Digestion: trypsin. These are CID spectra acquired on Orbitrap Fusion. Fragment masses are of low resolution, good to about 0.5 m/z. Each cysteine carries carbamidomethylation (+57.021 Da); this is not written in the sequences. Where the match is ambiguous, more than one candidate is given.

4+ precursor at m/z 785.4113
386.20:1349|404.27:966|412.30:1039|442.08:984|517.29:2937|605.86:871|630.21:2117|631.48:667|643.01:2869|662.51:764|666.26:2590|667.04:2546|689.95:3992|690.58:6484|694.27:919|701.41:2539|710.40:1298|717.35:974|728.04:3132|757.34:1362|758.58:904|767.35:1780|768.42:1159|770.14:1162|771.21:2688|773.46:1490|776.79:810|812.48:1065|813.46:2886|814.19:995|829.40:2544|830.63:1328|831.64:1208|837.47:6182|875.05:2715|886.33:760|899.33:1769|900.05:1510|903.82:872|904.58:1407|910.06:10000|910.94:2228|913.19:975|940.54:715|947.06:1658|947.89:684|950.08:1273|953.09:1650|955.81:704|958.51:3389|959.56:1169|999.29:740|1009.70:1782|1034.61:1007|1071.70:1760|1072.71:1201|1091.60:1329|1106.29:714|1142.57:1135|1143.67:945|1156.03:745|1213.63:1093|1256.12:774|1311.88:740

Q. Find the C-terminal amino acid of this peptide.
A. Lysine (K)

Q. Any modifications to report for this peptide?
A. No, there is none to report.

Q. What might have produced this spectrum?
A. {"LGIQPEEREGHADEVHQAAIEQALIEQK": "99%"}

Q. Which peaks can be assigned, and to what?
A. 386.20 y3-18, 404.27 y3, 412.30 b4, 517.29 y4, 689.95 b19^3, 701.41 y6, 728.04 b20^3, 767.35 b7, 812.48 y7-17, 829.40 y7, 837.47 b23^3, 899.33 b16^2, 910.06 y24^3, 940.54 y8-18, 947.06 y17^2, 955.81 b26^3, 958.51 y8, 959.56 y8 13C, 999.29 b18^2, 1034.61 b19^2 or b9-18, 1071.70 y9, 1072.71 y9 13C, 1142.57 y10, 1143.67 y10 13C, 1156.03 b21^2, 1213.63 y11, 1311.88 b24^2

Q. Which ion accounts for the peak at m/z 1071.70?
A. m/z 1071.70, ion y9, the last 9 residues (IEQALIEQK), charge 1+.

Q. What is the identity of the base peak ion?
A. For m/z 910.06, the assignment is y24^3: the last 24 residues (PEEREGHADEVHQAAIEQALIEQK), charge 3+.

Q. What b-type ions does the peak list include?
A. b4, b7, b16, b18, b19, b20, b21, b23, b24 and b26.

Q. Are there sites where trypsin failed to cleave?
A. 1: after R8.